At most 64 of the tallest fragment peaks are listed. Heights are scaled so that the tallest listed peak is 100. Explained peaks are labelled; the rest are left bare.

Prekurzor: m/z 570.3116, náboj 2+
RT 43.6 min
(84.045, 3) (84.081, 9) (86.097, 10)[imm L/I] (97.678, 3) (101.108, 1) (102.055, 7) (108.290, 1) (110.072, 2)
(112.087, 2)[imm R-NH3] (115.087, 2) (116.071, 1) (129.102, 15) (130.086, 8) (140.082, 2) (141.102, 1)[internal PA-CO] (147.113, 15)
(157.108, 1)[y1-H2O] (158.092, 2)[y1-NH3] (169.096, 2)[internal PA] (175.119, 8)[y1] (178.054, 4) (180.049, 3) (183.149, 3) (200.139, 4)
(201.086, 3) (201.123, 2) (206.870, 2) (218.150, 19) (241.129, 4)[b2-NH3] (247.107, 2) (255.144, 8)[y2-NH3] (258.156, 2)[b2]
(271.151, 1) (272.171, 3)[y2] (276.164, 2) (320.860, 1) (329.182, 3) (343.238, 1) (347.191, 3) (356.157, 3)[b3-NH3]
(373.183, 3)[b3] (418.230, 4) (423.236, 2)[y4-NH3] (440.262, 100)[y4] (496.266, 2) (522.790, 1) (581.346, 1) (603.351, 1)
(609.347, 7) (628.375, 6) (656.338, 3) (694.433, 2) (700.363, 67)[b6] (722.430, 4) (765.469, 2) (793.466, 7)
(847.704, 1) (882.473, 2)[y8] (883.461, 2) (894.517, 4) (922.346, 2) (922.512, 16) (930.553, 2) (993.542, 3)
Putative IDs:
* TRDLVDPAPR | 99%
Formula: C48H82N16O16; Calculated monoisotopic mass: 1138.6095 Da; Mass error: -0.7 ppm; Share of listed intensity explained: 54%; Cleavages seen: 5 of 9; Taxon: Leishmania tarentolae
Likely co-fragmented peptide: RNPQLLAEAK/2 at m/z 570.33, with 147.113 (y1) | 218.150 (y2) | 271.151 (b2) | 347.191 (y3) | 418.230 (y4) | 496.266 (b4) | 609.347 (b5) | 722.430 (b6) | 793.466 (b7) | 922.512 (b8) | 993.542 (b9)

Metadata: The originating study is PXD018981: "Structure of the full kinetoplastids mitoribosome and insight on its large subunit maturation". Species listed for the study: Leishmania tarentolae and Trypanosoma cruzi cruzi. The enzyme used for digestion was trypsin. MS instrument: Q Exactive | fragmentation: HCD.